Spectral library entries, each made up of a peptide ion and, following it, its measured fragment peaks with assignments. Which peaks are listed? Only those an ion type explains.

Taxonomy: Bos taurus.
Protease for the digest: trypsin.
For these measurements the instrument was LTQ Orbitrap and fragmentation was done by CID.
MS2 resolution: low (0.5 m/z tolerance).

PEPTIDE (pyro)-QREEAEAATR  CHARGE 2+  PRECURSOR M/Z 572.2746
175.16 : 22 [y1], 240.19 : 22 [a2], 268.17 : 32 [b2], 310.09 : 30 [y6++],
347.17 : 13 [y3], 380.25 : 16 [b3-NH3], 400.24 : 12 [y4-H2O], 418.36 : 100 [y4],
419.44 : 14 [y4 M+1], 498.37 : 22 [a4], 526.21 : 27 [b4], 547.29 : 17 [y5],
618.42 : 46 [y6], 619.40 : 21 [y6 M+1], 726.55 : 41 [b6], 730.39 : 13 [y7-NH3],
747.45 : 22 [y7], 748.49 : 12 [y7 M+1], 797.45 : 19 [b7], 868.55 : 39 [b8],
876.63 : 26 [y8], 951.56 : 13 [b9-H2O]
Conf.: 0.99

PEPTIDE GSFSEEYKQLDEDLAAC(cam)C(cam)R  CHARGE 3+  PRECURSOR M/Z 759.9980
335.16 : 7 [y2], 495.18 : 54 [y3], 566.29 : 100 [y4], 567.39 : 24 [y4 M+1],
637.37 : 83 [y5 or b6], 707.68 : 10 [b12++], 800.46 : 11 [b7], 812.66 : 18 [b14-H2O++ or y13-H2O++],
821.65 : 51 [y13++ or b14++], 857.24 : 78 [b15++], 865.61 : 11 [y7], 866.65 : 4 [y7 M+1],
883.69 : 12 [b16-H2O++], 892.74 : 49 [b16++], 928.51 : 4 [b8], 972.83 : 16 [b17++],
994.60 : 7 [y8], 1052.88 : 18 [b18++], 1056.70 : 3 [b9], 1109.52 : 6 [y9],
1169.77 : 4 [b10]
Conf.: 0.99